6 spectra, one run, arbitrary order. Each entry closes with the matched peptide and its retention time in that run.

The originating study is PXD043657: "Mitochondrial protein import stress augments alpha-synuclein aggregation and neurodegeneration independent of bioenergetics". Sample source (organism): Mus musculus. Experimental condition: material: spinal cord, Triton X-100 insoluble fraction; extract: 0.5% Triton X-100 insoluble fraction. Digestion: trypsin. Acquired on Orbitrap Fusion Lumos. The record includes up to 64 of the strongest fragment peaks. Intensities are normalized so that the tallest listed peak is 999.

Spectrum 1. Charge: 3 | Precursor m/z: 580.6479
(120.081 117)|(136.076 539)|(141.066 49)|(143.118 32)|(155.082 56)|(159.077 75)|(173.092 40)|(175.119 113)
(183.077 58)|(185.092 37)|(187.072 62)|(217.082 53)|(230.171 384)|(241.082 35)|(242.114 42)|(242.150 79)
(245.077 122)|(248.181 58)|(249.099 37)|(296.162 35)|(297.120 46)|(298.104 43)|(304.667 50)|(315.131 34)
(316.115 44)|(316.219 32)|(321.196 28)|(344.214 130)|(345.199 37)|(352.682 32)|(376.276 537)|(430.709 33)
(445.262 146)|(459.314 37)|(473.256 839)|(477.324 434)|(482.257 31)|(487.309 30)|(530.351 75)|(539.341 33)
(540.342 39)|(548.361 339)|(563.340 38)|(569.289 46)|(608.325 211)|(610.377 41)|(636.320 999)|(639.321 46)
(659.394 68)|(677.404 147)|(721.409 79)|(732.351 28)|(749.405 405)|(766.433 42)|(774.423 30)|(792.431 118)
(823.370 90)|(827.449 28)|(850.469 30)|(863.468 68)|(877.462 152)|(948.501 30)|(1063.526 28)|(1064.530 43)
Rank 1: [+229.1629]-NEYLQADEATK[+229.1629]
Certainty: almost certain
Runners-up: none
Explained peaks:
* 136.076 = immonium Y
* 155.082 = internal AT-18
* 159.077 = internal AD-28
* 173.092 = internal AT
* 187.072 = internal AD
* 217.082 = internal DE-28
* 230.171 = tag ion
* 242.150 = internal LQ
* 245.077 = internal DE
* 298.104 = internal ADE-18
* 315.131 = internal QAD
* 316.115 = internal ADE
* 316.219 = a1
* 344.214 = b1
* 376.276 = y1
* 445.262 = a2
* 459.314 = y2-18
* 473.256 = b2
* 477.324 = y2
* 530.351 = y3-18
* 548.361 = y3
* 608.325 = a3
* 636.320 = b3
* 659.394 = y4-18
* 677.404 = y4
* 721.409 = a4
* 749.405 = b4
* 774.423 = y5-18
* 792.431 = y5
* 863.468 = y6
* 877.462 = b5
* 948.501 = b6
* 1063.526 = b7
Eluted at 73.4 min

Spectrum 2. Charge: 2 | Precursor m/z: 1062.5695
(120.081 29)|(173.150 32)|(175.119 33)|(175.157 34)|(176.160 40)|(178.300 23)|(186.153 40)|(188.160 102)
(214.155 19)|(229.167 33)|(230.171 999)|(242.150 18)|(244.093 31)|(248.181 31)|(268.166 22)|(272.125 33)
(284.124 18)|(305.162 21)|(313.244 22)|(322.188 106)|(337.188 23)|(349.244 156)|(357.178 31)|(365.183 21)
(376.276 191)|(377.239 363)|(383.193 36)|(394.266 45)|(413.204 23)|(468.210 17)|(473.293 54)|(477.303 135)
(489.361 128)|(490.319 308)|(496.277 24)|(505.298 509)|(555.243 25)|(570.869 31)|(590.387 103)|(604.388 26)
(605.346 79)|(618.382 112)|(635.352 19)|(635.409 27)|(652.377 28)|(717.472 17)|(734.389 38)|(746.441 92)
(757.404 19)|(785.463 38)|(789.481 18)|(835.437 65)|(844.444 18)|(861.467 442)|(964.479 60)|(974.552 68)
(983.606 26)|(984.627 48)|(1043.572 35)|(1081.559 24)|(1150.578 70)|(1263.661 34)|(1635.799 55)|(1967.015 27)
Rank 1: [+229.1629]-FQIQDISVETEDNK[+229.1629]
Certainty: almost certain
Runners-up: none
Explained peaks:
* 120.081 = immonium F
* 214.155 = internal QI-28
* 230.171 = tag ion
* 242.150 = internal QI
* 244.093 = internal QD
* 349.244 = a1
* 357.178 = internal IQD
* 376.276 = y1
* 377.239 = b1
* 473.293 = y2-17
* 477.303 = a2
* 490.319 = y2
* 505.298 = b2
* 590.387 = a3
* 605.346 = y3
* 618.382 = b3
* 734.389 = y4
* 746.441 = b4
* 835.437 = y5
* 844.444 = b5-17
* 861.467 = b5
* 964.479 = y6
* 974.552 = b6
* 1043.572 = b7-18
* 1150.578 = y8
* 1263.661 = y9
Eluted at 98.5 min

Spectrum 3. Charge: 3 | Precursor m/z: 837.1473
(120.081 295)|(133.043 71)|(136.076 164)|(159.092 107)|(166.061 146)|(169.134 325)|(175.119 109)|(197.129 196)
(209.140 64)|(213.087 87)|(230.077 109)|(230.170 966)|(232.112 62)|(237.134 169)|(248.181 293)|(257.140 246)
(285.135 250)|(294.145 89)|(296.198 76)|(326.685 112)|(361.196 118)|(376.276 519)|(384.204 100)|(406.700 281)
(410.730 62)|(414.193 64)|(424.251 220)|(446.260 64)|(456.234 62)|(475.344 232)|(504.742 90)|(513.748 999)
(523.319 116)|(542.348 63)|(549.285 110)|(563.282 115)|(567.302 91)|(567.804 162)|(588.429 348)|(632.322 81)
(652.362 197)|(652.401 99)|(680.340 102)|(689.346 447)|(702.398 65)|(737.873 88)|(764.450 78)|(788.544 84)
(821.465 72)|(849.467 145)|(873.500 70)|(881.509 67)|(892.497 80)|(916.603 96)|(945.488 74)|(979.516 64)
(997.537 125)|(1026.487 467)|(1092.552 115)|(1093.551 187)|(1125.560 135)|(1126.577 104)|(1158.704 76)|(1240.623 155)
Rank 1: [+229.1629]-GHVEC[+57.0215]VDVLINQGASILVK[+229.1629]
Certainty: almost certain
Runners-up: none
Explained peaks:
* 133.043 = immonium C(cam)
* 230.170 = tag ion
* 326.685 = b4^2
* 376.276 = y1
* 406.700 = b5^2
* 424.251 = b2
* 456.234 = b6^2
* 475.344 = y2
* 504.742 = b7-18^2
* 513.748 = b7^2
* 523.319 = b3
* 563.282 = b8^2
* 588.429 = y3
* 652.362 = b4
* 788.544 = y5
* 916.603 = y7
* 1026.487 = b7
* 1125.560 = b8
* 1158.704 = y9
Eluted at 112.2 min

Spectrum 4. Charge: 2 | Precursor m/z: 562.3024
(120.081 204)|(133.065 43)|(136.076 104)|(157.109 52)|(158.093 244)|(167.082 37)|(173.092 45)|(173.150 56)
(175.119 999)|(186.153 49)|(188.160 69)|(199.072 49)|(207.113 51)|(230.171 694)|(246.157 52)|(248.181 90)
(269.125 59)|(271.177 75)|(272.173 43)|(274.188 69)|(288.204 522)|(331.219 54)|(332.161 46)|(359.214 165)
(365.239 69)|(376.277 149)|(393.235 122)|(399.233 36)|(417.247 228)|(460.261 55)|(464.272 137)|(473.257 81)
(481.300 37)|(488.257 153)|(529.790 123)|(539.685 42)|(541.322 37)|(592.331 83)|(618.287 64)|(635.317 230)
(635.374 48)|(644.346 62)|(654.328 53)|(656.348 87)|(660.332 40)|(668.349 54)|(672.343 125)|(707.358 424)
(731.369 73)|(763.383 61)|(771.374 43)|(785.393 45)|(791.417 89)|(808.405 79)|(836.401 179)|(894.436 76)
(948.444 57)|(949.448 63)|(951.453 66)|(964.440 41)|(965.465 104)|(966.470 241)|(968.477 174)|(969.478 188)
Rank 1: [+229.1629]-YAQDELR
Certainty: almost certain
Runners-up: none
Explained peaks:
* 136.076 = immonium Y
* 157.109 = y1-18
* 158.093 = y1-17
* 175.119 = y1
* 230.171 = tag ion
* 271.177 = y2-17
* 288.204 = y2
* 365.239 = a1
* 393.235 = b1
* 399.233 = y3-18
* 417.247 = y3
* 464.272 = b2
* 592.331 = b3
* 660.332 = y5
* 707.358 = b4
* 731.369 = y6
* 808.405 = a5
* 836.401 = b5
Eluted at 41.9 min

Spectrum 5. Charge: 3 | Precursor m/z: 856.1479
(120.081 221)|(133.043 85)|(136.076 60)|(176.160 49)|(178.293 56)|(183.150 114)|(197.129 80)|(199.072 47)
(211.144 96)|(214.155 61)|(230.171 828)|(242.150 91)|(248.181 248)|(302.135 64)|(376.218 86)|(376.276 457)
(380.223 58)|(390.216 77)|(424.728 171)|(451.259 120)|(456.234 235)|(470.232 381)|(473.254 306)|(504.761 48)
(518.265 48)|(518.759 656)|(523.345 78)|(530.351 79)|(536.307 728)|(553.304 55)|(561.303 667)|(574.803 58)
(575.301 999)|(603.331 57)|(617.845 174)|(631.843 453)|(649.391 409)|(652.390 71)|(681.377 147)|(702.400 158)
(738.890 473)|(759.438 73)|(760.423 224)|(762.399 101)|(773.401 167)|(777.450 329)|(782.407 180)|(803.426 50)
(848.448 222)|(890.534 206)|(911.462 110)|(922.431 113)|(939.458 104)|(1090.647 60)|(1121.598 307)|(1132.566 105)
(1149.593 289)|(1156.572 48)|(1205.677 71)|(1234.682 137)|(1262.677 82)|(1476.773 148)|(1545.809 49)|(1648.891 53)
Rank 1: [+229.1629]-RETYC[+57.0215]PLIVDSLIQLC[+57.0215]K[+229.1629]
Certainty: almost certain
Runners-up: none
Explained peaks:
* 133.043 = immonium C(cam)
* 136.076 = immonium Y
* 183.150 = internal PL-28
* 211.144 = internal PL
* 214.155 = internal IQ-28
* 230.171 = tag ion
* 242.150 = internal IQ
* 302.135 = internal VDS
* 376.276 = y1
* 390.216 = b4^2
* 470.232 = b5^2
* 518.759 = b6^2
* 536.307 = y2
* 575.301 = b7^2
* 631.843 = b8^2
* 649.391 = y3
* 681.377 = b9^2
* 738.890 = b10^2
* 759.438 = y4-18
* 760.423 = y4-17
* 762.399 = b4-17
* 773.401 = b11-18^2
* 777.450 = y4
* 782.407 = b11^2
* 890.534 = y5
* 911.462 = a5
* 922.431 = b5-17
* 939.458 = b5
* 1090.647 = y7
* 1121.598 = a7
* 1132.566 = b7-17
* 1149.593 = b7
* 1205.677 = y8
* 1234.682 = a8
* 1262.677 = b8
* 1476.773 = b10
* 1545.809 = b11-18
Eluted at 115.5 min

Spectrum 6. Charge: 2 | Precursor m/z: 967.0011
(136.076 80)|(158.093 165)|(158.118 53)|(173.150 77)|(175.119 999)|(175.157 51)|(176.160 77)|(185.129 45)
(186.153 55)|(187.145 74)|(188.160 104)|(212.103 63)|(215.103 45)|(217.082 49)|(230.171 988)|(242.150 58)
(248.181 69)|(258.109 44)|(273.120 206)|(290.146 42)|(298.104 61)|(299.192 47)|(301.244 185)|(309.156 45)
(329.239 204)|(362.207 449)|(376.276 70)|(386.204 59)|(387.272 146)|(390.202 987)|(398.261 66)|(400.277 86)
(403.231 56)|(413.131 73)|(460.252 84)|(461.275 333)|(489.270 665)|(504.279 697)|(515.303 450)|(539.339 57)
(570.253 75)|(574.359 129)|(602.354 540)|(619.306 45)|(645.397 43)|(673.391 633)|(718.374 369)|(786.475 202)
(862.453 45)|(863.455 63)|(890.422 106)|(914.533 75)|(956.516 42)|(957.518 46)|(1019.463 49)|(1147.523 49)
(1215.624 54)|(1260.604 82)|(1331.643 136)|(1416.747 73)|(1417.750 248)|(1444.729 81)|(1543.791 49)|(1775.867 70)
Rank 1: [+229.1629]-C[+57.0215]VIALQEGDVDTLDR
Certainty: almost certain
Runners-up: none
Explained peaks:
* 158.093 = y1-17
* 175.119 = y1
* 185.129 = internal IA
* 215.103 = internal DV
* 217.082 = internal DT
* 230.171 = tag ion
* 242.150 = internal LQ
* 258.109 = internal QE
* 273.120 = y2-17
* 290.146 = y2
* 362.207 = a1
* 386.204 = y3-17
* 390.202 = b1
* 403.231 = y3
* 461.275 = a2
* 489.270 = b2
* 504.279 = y4
* 574.359 = a3
* 602.354 = b3
* 619.306 = y5
* 645.397 = a4
* 673.391 = b4
* 718.374 = y6
* 786.475 = b5
* 890.422 = y8
* 914.533 = b6
* 1019.463 = y9
* 1147.523 = y10
* 1215.624 = b9
* 1260.604 = y11
* 1331.643 = y12
* 1444.729 = y13
* 1543.791 = y14
Likely interfering peptide: [+229.1629]-VADPSYLPTQQDVLR/2 at m/z 966.03, with y3 387.272, b2 400.277, b3 515.303, b6 862.453, y8 956.516, y12 1416.747
Eluted at 91.8 min